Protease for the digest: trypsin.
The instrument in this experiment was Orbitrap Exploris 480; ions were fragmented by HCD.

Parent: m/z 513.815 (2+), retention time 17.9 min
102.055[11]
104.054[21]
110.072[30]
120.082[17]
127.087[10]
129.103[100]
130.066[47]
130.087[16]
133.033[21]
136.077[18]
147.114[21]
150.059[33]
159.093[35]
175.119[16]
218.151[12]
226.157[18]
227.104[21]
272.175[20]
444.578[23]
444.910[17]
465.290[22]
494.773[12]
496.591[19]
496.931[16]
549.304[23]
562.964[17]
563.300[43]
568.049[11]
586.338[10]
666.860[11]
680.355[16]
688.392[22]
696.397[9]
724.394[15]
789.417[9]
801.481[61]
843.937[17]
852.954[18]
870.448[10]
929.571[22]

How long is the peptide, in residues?
Number of residues: 9.

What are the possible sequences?
PKLEEVLAK (99%)

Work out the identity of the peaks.
102.055 (E immonium); 129.103 (y1-H2O); 130.087 (y1-NH3); 147.114 (y1); 218.151 (y2); 226.157 (b2); 465.290 (y8^2); 688.392 (y6); 696.397 (b6); 801.481 (y7); 929.571 (y8)

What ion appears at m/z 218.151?
The peak at m/z 218.151 is y2: the last 2 residues (AK), charge 1+.

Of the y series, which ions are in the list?
y1, y2, y6, y7 and y8.

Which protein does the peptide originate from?
Methyl-accepting chemotaxis protein (SAMN02745219_01764, A0A1M6GK84, Desulfofundulus thermosubterraneus), residues 104 to 112.